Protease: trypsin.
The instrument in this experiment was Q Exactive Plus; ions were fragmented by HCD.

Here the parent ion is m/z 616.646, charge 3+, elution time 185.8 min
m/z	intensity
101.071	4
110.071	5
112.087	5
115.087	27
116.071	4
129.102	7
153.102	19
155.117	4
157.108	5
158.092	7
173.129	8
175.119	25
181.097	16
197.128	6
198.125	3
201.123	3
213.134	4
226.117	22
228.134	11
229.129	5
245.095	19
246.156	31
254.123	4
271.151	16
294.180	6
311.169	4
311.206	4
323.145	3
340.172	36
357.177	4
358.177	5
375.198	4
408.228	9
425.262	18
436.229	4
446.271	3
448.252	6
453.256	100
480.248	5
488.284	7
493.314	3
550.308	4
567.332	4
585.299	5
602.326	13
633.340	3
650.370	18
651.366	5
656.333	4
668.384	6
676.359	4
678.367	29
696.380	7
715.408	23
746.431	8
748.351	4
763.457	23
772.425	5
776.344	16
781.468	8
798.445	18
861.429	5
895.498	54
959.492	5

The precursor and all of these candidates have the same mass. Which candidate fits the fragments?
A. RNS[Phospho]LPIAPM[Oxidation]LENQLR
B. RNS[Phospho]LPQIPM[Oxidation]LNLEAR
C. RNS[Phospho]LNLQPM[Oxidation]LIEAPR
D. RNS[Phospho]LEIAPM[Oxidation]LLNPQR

B
Series b and y, matched ions: 3 for A, 10 for B, 2 for C and 2 for D.

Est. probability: 0.99
Fragment assignments: 175.12 y1, 246.16 y2, 375.20 y3, 488.28 y4, 602.33 y5, 715.41 y6, 959.49 y8, 480.25 y8²⁺, 271.15 b2, 776.34 b6, 157.11 y1-H2O, 158.09 y1-NH3, 229.13 y2-NH3, 585.30 y5-NH3, 798.45 y7-CH4SO, 895.50 y8-CH4SO, 448.25 y8-CH4SO²⁺, 254.12 b2-NH3, 340.17 b3-H3PO4, 453.26 b4-H3PO4, 550.31 b5-H3PO4, 678.37 b6-H3PO4, 748.35 a6, 198.13 int(PQ-CO), 226.12 int(PQ), 228.13 int(LN), 245.10 int(PM[Oxidation]), 357.18 int(NLE), 358.18 int(IPM[Oxidation]), 101.07 imm. Q, 112.09 imm. R-NH3